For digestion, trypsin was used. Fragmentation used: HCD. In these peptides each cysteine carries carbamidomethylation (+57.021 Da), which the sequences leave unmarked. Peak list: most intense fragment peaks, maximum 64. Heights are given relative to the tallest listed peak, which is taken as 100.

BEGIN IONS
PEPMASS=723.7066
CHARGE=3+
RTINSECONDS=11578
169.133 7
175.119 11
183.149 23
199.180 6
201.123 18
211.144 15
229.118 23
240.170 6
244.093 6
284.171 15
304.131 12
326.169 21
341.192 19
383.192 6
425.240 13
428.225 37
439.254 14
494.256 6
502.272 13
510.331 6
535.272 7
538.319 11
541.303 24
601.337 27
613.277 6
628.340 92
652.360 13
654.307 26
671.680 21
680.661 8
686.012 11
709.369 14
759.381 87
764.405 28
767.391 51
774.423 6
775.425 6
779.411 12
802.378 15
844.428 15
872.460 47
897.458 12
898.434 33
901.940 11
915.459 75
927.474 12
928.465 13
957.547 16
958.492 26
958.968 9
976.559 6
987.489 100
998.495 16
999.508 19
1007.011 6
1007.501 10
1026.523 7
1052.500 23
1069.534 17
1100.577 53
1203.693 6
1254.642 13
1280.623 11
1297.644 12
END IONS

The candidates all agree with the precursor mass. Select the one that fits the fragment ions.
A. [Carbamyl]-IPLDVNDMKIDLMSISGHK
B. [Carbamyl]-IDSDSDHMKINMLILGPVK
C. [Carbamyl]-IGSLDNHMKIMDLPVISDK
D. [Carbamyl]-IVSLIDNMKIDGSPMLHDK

[Carbamyl]-IPLDVNDMKIDLMSISGHK, option A.

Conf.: 0.99
Peaks accounted for: {"284.171": "y2", "341.192": "y3", "428.225": "y4", "541.303": "y5", "628.340": "y6", "759.381": "y7", "872.460": "y8", "987.489": "y9", "494.256": "y9^2", "1100.577": "y10", "844.428": "y15^2", "901.940": "y16^2", "958.492": "y17^2", "1007.011": "y18^2", "671.680": "y18^3", "1069.534": "b9", "535.272": "b9^2", "1297.644": "b11", "998.495": "y18-17^2", "1052.500": "b9-17", "1280.623": "b11-17", "183.149": "PL-28 internal", "201.123": "SI internal", "211.144": "PL internal", "229.118": "LD internal", "326.169": "PLD internal", "425.240": "PLDV internal", "654.307": "PLDVND internal"}